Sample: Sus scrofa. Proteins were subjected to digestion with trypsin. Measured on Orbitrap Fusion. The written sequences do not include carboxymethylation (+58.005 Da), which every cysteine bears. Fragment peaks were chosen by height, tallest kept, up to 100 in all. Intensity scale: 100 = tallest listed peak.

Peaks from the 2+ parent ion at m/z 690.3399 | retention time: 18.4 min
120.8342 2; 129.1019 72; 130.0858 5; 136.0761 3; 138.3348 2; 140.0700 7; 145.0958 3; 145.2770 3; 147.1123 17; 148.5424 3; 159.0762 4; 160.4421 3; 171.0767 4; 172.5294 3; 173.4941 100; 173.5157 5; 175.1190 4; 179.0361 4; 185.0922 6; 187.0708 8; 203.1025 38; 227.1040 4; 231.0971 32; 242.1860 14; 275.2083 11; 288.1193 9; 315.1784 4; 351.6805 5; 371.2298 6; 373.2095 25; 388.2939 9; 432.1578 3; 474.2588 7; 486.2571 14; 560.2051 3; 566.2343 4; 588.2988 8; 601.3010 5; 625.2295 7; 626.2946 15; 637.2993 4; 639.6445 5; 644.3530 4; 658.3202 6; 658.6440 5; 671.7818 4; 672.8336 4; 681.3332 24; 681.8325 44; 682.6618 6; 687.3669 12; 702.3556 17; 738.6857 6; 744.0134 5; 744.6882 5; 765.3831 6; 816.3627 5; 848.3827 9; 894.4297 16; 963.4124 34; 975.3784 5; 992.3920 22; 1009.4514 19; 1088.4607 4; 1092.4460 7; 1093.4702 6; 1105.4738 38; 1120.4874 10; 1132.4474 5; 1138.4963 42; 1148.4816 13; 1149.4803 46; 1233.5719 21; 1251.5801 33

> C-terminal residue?
Residue: lysine (K).

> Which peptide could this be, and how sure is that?
KLEDECSELKK
Posterior probability: 99%

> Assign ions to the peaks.
- y1-H2O, 129.1019
- y1-NH3, 130.0858
- y1, 147.1123
- b2, 242.1860
- y2, 275.2083
- b3, 371.2298
- y3, 388.2939
- b4, 486.2571
- y10²⁺, 626.2946
- precursor-H2O²⁺, 681.3332
- precursor-NH3²⁺, 681.8325
- y6, 765.3831
- y7, 894.4297
- b8, 992.3920
- y8, 1009.4514
- b9, 1105.4738
- y9-H2O, 1120.4874
- y9, 1138.4963
- b10, 1233.5719
- y10, 1251.5801
Probable second peptide in the scan: TEGENCVNTPEK (2+), giving b2 231.0971, b3 288.1193, y3 373.2095, y4 474.2588, y5 588.2988, y6 687.3669, y7 848.3827